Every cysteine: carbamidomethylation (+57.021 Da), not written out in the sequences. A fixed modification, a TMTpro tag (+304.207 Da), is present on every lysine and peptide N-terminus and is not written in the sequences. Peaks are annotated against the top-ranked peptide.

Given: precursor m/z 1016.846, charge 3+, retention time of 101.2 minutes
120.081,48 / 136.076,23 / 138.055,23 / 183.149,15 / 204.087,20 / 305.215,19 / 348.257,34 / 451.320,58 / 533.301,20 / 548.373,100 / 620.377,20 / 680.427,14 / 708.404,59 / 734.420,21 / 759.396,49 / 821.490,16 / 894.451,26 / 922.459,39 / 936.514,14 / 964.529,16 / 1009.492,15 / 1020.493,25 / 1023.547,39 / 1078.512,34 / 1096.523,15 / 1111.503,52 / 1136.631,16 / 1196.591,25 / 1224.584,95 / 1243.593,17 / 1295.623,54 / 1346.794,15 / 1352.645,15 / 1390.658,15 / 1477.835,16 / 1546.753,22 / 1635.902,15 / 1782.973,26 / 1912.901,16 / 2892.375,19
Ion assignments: 120.081 = Imm-F, 305.215 = whole tag, 451.320 = y1, 548.373 = y2, 620.377 = b3, 708.404 = y3, 734.420 = b4, 821.490 = y4, 894.451 = b5, 936.514 = y5, 1023.547 = y6, 1111.503 = b7, 1136.631 = y7, 1196.591 = a8, 1224.584 = b8, 1295.623 = b9, 1352.645 = b10, 1912.901 = b15
Assignment: MALNCCGIAGGVEQFISDICPK (very strong)
Chemical formula: C118[13C]14H216N30[15N]4O39S4
Calculated monoisotopic mass: 3047.5198 Da
Matched intensity: 59%
Bond coverage: 14 of 21
Termini: one end was not made by the enzyme
Order taken from the database: M1-L3, C6-G7, G11-F15

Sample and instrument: The sample derives from Rattus norvegicus. The sample: material: hippocampus; time: aged (70 weeks old at start); tmt mix: ethanol gavage and water gavage rats; fraction: 9. Enzyme: trypsin. The experiment used Q Exactive HF as its mass spectrometer.